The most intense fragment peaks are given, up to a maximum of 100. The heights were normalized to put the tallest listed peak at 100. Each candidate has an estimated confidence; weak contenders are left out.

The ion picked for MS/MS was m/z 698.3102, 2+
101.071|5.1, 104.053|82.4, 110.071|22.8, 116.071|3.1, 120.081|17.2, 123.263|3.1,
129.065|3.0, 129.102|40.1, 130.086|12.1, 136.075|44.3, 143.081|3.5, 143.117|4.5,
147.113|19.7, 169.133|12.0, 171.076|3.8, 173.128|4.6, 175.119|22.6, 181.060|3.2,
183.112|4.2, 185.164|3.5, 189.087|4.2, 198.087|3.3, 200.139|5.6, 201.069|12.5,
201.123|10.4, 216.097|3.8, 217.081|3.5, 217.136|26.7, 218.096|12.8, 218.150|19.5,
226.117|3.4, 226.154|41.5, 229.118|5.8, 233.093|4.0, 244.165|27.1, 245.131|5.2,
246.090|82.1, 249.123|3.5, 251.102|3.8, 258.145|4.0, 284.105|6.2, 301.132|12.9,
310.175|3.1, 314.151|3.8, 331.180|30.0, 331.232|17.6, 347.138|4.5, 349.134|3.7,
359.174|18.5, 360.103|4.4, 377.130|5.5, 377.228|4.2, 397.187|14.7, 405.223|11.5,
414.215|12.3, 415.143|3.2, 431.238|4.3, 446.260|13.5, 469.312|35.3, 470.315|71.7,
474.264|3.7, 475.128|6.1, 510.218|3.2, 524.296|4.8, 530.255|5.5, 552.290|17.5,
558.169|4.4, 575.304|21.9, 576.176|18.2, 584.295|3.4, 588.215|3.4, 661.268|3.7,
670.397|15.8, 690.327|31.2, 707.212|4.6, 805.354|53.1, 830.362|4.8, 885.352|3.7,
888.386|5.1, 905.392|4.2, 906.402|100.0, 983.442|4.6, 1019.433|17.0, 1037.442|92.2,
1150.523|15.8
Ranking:
  GGMIMTN(+0.98)DEDIAK | 99%
Molecular formula: C56H94N14O23S2
Theoretical neutral mass: 1394.6058 Da
Precursor error: +0.1 ppm
Intensity explained: 58%
Cleavages seen: 10 of 12
Neutral mass: 1394.606 Da
Order not fixed by the main ion series: G1-M3
Interpreted peaks: 104.053 [Imm-M] | 129.102 [y1-H2O] | 130.086 [y1-NH3] | 147.113 [y1] | 189.087 [internal TN(+0.98)-CO] | 200.139 [y2-H2O] | 201.123 [y2-NH3] | 217.081 [internal TN(+0.98)] | 217.136 [internal MI-CO] | 218.096 [a3] | 218.150 [y2] | 229.118 [internal DI] | 233.093 [internal MT] | 245.131 [internal MI] | 246.090 [b3] | 331.180 [a4] | 331.232 [y3] | 359.174 [b4] | 360.103 [internal N(+0.98)DE] | 446.260 [y4] | 475.128 [internal N(+0.98)DED] | 510.218 [y9-H2O^2+] | 575.304 [y5] | 690.327 [y6] | 805.354 [y7] | 888.386 [y8-H2O] | 906.402 [y8] | 1019.433 [y9-H2O] | 1037.442 [y9] | 1150.523 [y10]

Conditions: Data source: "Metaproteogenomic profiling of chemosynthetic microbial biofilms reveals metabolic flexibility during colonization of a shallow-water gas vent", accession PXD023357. Sample details: organism: microbial mat metagenome (Epsilon- and Gammaproteobacteria); material: filamentous microbial biofilm; setting: shallow-water marine gas vent, about 3 m depth; extract: total protein, Laemmli buffer and urea, in-gel trypsin digest; method: label-free nanoLC-MS/MS, C18, Q Exactive HF, data-dependent acquisition. The sample was digested using trypsin.